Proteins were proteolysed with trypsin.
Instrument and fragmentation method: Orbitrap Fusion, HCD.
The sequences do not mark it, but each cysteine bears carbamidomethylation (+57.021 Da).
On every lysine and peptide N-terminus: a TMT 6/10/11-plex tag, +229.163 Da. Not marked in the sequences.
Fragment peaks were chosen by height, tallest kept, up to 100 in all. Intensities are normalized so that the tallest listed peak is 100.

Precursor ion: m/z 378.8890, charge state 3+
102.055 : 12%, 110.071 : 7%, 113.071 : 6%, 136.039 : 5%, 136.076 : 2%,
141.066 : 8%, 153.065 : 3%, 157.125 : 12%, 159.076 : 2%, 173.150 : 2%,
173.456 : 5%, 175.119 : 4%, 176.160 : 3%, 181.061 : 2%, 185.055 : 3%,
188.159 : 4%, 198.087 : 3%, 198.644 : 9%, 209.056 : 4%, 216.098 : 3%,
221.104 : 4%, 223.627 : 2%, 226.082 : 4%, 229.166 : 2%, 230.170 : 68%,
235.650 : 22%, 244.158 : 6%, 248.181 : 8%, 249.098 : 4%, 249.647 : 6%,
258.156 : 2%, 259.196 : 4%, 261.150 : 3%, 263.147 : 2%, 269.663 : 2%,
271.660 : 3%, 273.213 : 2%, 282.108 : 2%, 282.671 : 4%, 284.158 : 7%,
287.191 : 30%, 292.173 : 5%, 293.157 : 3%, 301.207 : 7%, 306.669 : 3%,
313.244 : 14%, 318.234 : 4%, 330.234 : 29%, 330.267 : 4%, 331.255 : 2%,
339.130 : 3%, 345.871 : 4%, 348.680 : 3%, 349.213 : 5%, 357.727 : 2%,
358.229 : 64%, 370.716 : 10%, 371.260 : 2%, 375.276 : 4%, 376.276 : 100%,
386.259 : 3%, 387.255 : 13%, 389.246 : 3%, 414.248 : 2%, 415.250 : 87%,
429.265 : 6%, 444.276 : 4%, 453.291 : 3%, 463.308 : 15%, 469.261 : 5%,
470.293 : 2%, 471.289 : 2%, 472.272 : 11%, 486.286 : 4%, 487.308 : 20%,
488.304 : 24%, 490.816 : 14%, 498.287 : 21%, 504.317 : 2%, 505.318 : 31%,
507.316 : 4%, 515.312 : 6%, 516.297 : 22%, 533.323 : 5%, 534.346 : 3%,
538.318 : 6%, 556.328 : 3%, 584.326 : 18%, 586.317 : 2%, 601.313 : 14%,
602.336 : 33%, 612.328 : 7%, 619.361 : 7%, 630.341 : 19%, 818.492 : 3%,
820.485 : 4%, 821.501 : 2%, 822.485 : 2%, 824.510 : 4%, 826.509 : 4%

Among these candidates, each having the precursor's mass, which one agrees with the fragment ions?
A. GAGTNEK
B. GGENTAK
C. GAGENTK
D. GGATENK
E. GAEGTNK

Choice A, GAGTNEK. Tally of matched b and y ions: 8 for A, 2 for B, 4 for C, 5 for D and 3 for E.

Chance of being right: 98%
Interpreted peaks:
* 376.28 = y1
* 415.25 = b3
* 230.17 = intact tag
* 358.23 = b2
* 602.34 = y3-NH3
* 505.32 = y2
* 287.19 = b1
* 330.23 = a2
* 488.30 = a4
* 516.30 = b4
* 498.29 = b4-H2O
* 487.31 = y2-H2O
* 630.34 = b5
* 387.26 = a3
* 102.06 = Imm-E
* 141.07 = int(GT-H2O)
* 619.36 = y3
* 612.33 = b5-H2O
* 244.16 = y2-H2O++
* 259.20 = a1
* 198.09 = int(TN-H2O)
* 216.10 = int(TN)
* 159.08 = int(GT)